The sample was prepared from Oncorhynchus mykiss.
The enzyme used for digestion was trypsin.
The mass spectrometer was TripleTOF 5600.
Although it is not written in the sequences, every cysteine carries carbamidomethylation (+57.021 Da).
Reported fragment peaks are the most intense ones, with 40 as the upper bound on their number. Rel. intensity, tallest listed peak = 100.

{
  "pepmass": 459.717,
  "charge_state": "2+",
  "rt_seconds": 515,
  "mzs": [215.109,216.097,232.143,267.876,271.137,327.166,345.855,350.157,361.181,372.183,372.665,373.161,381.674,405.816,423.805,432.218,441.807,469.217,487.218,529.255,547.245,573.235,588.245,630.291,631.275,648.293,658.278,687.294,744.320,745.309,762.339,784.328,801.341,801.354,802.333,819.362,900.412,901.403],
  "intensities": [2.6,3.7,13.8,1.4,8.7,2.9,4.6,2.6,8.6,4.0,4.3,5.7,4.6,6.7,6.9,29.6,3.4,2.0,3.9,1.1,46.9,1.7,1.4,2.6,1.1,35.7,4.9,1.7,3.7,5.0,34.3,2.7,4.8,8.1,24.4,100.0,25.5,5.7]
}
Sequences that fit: {"VGNTDAEGR": "confident"}
Modified residues: none
Theoretical neutral mass: 917.4203 Da
Explained intensity: 81%
Backbone bonds with an ion: 8 of 8
Observed mass: 917.419 Da
Ion assignments:
216.10 internal NT
232.14 y2
271.14 b3
361.18 y3
372.18 b4
372.67 y7-H2O^2+
373.16 y7-NH3^2+
381.67 y7^2+
432.22 y4
487.22 b5
547.25 y5
630.29 y6-H2O
631.28 y6-NH3
648.29 y6
687.29 b7
744.32 b8
745.31 y7-NH3
762.34 y7
801.35 y8-H2O
802.33 y8-NH3
819.36 y8